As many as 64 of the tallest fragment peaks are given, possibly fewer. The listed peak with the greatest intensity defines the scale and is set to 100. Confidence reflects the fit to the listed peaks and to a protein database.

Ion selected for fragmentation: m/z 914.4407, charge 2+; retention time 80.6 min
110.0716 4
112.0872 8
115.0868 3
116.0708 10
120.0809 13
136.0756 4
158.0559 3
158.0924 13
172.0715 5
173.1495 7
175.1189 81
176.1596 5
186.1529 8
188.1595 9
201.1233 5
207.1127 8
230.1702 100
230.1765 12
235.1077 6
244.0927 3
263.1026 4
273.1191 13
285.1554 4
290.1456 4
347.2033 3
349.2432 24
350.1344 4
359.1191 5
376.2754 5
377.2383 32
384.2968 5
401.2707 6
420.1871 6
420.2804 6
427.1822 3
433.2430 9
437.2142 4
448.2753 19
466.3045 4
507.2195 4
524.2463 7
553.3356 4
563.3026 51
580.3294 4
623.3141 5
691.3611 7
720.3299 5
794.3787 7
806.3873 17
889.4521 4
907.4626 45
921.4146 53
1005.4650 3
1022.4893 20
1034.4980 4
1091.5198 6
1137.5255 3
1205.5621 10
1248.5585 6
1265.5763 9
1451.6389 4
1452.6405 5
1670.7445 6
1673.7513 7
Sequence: (tmt)-FADQDDIGNVSFDR (0.99)
Mods: a TMT 6/10/11-plex tag on the N-terminus; Calculated monoisotopic mass: 1826.8638 Da; Matched intensity: 83%; Cleavages seen: 13 of 13; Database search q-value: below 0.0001
Ions assigned:
whole tag 230.1702
y1 175.1189
b6 921.4146
b3 563.3026
y8 907.4626
b1 377.2383
a1 349.2432
y9 1022.4893
b2 448.2753
b5 806.3873
y1-NH3 158.0924
imm F 120.0809
y2-NH3 273.1191
b9 1205.5621
y11 1265.5763
int. SF-CO 207.1127
imm R-NH3 112.0872
y4 524.2463
y7 794.3787
b4 691.3611
a2 420.2804
b8 1091.5198
int. SF 235.1077
y3-NH3 420.1871
y11-NH3 1248.5585
y5 623.3141
y13 isotope 1452.6405
y6-NH3 720.3299
int. GN 172.0715
int. DQD 359.1191
y4-NH3 507.2195
b7 1034.4980
y2 290.1456
int. FD 263.1026
int. SFD 350.1344
int. IGN 285.1554
y13 1451.6389
y8-H2O 889.4521
y3 437.2142
int. DQ 244.0927
y9-NH3 1005.4650
y10 1137.5255

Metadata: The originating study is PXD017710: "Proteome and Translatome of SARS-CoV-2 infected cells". This sample is of Homo sapiens origin. Sample conditions: run type: fraction series; material: cells; fraction: 2. The peptides come from proteins digested with trypsin. Acquisition details: instrument Q Exactive HF, fragmentation HCD.